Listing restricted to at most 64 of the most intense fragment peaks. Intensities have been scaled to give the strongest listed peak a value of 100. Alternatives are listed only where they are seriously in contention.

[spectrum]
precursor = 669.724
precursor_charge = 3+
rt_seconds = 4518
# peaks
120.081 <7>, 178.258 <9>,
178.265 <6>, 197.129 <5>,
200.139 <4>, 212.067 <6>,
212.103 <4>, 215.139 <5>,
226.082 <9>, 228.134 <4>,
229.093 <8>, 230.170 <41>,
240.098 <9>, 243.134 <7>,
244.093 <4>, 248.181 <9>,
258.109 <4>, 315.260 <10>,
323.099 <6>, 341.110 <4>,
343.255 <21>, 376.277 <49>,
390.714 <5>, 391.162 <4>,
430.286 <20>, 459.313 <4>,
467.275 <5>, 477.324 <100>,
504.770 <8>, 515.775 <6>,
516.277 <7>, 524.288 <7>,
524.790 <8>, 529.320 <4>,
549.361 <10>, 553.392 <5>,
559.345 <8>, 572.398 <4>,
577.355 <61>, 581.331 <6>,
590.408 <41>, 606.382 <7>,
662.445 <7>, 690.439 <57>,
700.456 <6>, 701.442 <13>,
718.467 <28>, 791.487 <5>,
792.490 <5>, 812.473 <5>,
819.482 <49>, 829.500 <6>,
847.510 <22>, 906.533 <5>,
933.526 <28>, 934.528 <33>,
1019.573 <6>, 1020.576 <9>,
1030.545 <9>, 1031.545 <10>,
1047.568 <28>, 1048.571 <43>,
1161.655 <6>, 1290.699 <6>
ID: (tmt)-ISFLENNLEQLTK(tmt)
Confidence: high
Mods: a TMT 6/10/11-plex tag on the N-terminus and a TMT 6/10/11-plex tag on K13
Calculated mass: 2006.1454 Da
Backbone bonds with an ion: 12 of 12
Observed mass: 2006.150 Da
Residues whose order the peaks leave open: none
Identified fragments:
y1+ 376.28
y2+ 477.32
y3+ 590.41
y4+ 718.47
y5+ 847.51
b1+ 343.26
b2+ 430.29
b3+ 577.36
b4+ 690.44
b5+ 819.48
b6+ 933.53
b7+ 1047.57
y2-H2O+ 459.31
y3-H2O+ 572.40
y4-H2O+ 700.46
y4-NH3+ 701.44
y5-H2O+ 829.50
b3-H2O+ 559.35
b7-NH3+ 1030.55
a1+ 315.26
a3+ 549.36
a4+ 662.45
a5+ 791.49
a7+ 1019.57
int(LT-H2O) 197.13
int(NL-CO) 200.14
int(LT) 215.14
int(EN-H2O) 226.08
int(NL) 228.13
int(NN) 229.09
int(EQ-H2O) 240.10
int(LE) 243.13
int(EN) 244.09
int(EQ) 258.11
immonium F 120.08
intact tag 230.17
a5+ isotope 792.49
b6+ isotope 934.53
b7-NH3+ isotope 1031.55

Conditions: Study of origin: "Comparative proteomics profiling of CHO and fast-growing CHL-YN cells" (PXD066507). This one is from Cricetulus griseus. Sample details: tmt channels: CHO-K1-IgG cells, CHL-YN-IgG cells, lung tissue (triplicates); fraction: 12. Digest: trypsin. The fragmentation method was HCD, and the measurements were made on Orbitrap Fusion Lumos.